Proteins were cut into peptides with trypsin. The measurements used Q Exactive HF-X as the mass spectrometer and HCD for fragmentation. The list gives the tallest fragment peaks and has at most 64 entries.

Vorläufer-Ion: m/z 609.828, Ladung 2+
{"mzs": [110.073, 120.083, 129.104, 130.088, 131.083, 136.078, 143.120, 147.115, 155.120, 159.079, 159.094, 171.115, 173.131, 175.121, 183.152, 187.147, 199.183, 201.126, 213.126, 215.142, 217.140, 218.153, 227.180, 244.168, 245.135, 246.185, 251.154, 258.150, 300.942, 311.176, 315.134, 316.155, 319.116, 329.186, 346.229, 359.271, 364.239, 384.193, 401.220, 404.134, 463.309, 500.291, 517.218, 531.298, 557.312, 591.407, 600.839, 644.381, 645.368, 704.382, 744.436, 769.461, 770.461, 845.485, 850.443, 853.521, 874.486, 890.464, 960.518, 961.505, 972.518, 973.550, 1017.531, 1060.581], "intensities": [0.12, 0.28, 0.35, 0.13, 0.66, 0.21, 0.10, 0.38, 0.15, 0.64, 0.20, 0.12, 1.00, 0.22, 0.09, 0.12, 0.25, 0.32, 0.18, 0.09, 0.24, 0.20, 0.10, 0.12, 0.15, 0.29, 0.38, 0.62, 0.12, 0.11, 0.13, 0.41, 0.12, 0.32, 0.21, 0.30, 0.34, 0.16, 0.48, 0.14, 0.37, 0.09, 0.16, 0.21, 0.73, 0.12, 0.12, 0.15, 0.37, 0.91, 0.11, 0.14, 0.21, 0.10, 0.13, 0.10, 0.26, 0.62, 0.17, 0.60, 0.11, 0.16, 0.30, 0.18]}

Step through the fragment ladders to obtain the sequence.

For the precursor at m/z 609.828 in charge state 2+, the neutral mass is 1217.641 Da.

The y ladder begins at 19.018 (water plus a proton) and is read from the C-terminus:
y1 175.121: +156.103 = R
y3 401.220: +226.099 = a gap that could be E + P
y4 500.291: +99.071 = V
y5 557.312: +57.021 = G
y6 704.382: +147.070 = F
y7 890.464: +186.082 = W
y8 961.505: +71.041 = A
y9 1060.581: +99.076 = V
From the final y ion to the whole peptide (MH+): 158.07 = a gap that could be A + S, or G + T

b ladder (N-terminus first), start = proton (1.007):
b2 159.079: +158.072 = a gap that could be A + S, or G + T
b3 258.150: +99.071 = V
b4 329.186: +71.036 = A

Together the steps give [158.072]VAWFGV[226.099]R, with each open stretch written as its mass.

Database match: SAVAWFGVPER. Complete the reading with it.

SA accounts for the 158.072 gap (calc. 158.069).
PE accounts for the 226.099 gap (calc. 226.095).
Whole peptide: calculated 1217.619 Da, measured 1217.641.

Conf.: 99%
Peak identities: F immonium (120.083); a2 (131.083); b2 (159.079); W immonium (159.094); y1 (175.121); b3 (258.150); b4-H2O (311.176); b4 (329.186); y3-NH3 (384.193); y3 (401.220); y4 (500.291); y5 (557.312); y6 (704.382); y7 (890.464); y8 (961.505); y9 (1060.581)